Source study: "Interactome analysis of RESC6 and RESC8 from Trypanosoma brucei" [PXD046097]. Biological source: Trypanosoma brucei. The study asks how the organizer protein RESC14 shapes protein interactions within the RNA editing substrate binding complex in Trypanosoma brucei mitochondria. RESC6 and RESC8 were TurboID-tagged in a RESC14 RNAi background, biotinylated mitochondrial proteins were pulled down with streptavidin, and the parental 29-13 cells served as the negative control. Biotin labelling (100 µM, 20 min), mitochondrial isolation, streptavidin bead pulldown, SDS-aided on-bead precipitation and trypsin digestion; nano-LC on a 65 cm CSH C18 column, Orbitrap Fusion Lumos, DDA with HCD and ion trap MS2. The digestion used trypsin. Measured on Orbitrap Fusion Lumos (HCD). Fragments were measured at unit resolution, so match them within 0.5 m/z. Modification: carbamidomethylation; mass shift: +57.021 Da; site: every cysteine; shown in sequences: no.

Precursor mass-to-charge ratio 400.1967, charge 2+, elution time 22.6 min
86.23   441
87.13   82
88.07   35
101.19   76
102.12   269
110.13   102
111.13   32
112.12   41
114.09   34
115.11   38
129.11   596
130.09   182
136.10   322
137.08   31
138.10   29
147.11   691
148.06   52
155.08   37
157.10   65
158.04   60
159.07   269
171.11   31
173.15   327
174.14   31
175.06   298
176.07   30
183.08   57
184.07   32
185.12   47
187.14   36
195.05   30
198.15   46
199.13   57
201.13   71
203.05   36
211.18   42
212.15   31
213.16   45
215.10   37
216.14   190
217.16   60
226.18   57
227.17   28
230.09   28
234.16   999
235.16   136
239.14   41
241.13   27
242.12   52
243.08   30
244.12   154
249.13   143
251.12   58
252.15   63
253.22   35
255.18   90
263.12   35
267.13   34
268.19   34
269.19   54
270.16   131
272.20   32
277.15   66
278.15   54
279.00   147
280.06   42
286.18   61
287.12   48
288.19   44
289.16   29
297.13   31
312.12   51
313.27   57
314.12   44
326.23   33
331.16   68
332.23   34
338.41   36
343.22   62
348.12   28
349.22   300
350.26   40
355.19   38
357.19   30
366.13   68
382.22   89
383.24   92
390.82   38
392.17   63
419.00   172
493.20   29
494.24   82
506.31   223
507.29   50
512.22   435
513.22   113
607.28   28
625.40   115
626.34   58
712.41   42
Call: SSIYDSK
ID confidence: almost certain
Modified residues: none
Monoisotopic mass: 798.3759 Da
Backbone bonds with an ion: 5 of 6
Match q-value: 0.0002
Source protein: Glyceraldehyde-3-phosphate dehydrogenase, glycosomal (P22512)
Protein positions: 307-313
Taxon: Trypanosoma brucei
Neutral mass: 798.379 Da
Order taken from the database: S6-K7
Ion assignments:
- 234.16: y2
- 147.11: y1 or a2
- 129.11: y1-H2O
- 86.23: imm L/I
- 512.22: y4
- 136.10: imm Y
- 349.22: y3
- 175.06: b2
- 216.14: y2-H2O
- 270.16: b3-H2O
- 625.40: y5
- 513.22: y4 iso1
- 494.24: y4-H2O
- 331.16: y3-H2O
- 157.10: b2-H2O
- 626.34: y5 iso1
- 712.41: y6
- 350.26: y3 iso1
- 607.28: y5-H2O